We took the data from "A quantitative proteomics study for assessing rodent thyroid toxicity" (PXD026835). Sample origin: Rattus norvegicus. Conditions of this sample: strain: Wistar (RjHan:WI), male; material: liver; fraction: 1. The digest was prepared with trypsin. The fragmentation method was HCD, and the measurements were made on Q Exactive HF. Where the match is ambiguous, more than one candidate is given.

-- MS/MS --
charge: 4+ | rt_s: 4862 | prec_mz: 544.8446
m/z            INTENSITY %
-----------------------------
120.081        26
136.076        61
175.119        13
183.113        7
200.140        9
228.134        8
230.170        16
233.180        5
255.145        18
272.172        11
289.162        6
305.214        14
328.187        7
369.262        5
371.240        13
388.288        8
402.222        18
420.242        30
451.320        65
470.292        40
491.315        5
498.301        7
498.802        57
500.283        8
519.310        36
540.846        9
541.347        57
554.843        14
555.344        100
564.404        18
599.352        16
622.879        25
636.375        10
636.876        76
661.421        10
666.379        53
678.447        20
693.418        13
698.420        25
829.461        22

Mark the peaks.
ion	m/z
Y immonium	136.076
internal IN-CO	200.140
internal IN	228.134
intact tag	305.214
b1^2+	369.262
y1	451.320
b3^2+	470.292
b4^2+	498.802
b5^2+	555.344
y2	564.404
b6^2+	636.876
y3-NH3	661.421
y3	678.447
b7^2+	693.418

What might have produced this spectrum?
(tmtpro)-K(tmtpro)SDGIYIINLK(tmtpro)
Probability correct: 99%
Runners-up: nothing close